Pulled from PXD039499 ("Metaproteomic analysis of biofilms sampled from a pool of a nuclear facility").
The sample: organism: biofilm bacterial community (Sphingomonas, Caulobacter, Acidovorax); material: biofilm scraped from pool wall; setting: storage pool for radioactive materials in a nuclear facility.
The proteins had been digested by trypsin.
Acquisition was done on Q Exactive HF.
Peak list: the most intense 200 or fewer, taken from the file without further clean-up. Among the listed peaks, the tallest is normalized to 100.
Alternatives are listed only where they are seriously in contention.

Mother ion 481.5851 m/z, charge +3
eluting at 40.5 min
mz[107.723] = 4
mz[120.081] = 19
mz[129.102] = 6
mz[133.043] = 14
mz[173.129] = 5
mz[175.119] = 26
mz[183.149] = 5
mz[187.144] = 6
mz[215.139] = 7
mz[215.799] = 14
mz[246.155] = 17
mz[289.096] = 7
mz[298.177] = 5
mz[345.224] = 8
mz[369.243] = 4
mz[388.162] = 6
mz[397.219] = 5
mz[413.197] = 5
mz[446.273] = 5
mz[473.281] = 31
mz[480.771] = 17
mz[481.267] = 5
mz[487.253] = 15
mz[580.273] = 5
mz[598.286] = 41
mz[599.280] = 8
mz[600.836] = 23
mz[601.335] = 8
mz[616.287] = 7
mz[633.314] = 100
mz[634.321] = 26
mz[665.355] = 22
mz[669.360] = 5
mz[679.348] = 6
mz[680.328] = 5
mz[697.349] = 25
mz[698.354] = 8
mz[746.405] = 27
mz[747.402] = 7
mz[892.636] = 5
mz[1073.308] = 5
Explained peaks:
ion	m/z
y1	175.12
y2	246.16
y3	345.22
y4	473.28
y5	633.31
y6	746.41
b3	298.18
b4	413.20
b6	598.29
b7	697.35
y5-NH3	616.29
y12-H2O^2	669.36
b6-H2O	580.27
b7-H2O	679.35
b7-NH3	680.33
int C[Carbamidomethyl]Q	289.10
int C[Carbamidomethyl]QV	388.16
C(cam) immonium	133.04
y5+i	634.32
b7+i	698.35
y6+i	747.40
ID: SPIDGQVIC[Carbamidomethyl]QVAR, probability 0.99
Mods: carbamidomethylation on C9
Calculated mass: 1441.7347 Da
Error: -0.9 ppm
Intensity explained: 67%
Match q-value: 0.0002
Measured neutral mass: 1441.733 Da
Order not shown by the fragments: S1-I3, G5-Q6